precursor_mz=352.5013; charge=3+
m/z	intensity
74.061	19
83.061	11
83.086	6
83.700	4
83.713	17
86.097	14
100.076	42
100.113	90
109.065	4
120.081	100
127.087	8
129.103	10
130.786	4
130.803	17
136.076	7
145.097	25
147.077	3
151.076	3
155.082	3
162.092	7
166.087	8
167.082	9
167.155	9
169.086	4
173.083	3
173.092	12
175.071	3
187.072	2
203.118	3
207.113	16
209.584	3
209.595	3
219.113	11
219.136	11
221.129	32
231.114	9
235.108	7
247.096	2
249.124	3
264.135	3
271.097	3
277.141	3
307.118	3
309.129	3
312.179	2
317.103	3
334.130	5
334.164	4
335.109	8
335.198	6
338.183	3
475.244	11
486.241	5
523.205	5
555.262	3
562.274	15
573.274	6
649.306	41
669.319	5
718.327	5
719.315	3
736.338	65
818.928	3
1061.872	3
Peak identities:
mz,ion
338.183,y2
475.244,y3
562.274,y4
649.306,y5
736.338,y6
173.092,b2
719.315,y6-NH3
155.082,b2-H2O
145.097,a2
74.061,Imm-T
120.081,Imm-F
136.076,Imm-Y
Possible sequences:
* ATFSSSHRY	near certain
Bond coverage: 6 of 8
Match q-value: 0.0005
Protein: Protein transport protein Sec31A (SEC31A, O94979)
Neutral mass: 1054.482 Da

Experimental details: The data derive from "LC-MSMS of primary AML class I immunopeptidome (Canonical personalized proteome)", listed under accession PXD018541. Species: Homo sapiens. Conditions of this sample: material: leukemic blasts; clinical group: acute myeloid leukemia; extract: MHC class I peptides. The peptides were analyzed without enzymatic digestion. Spectra from Q Exactive HF.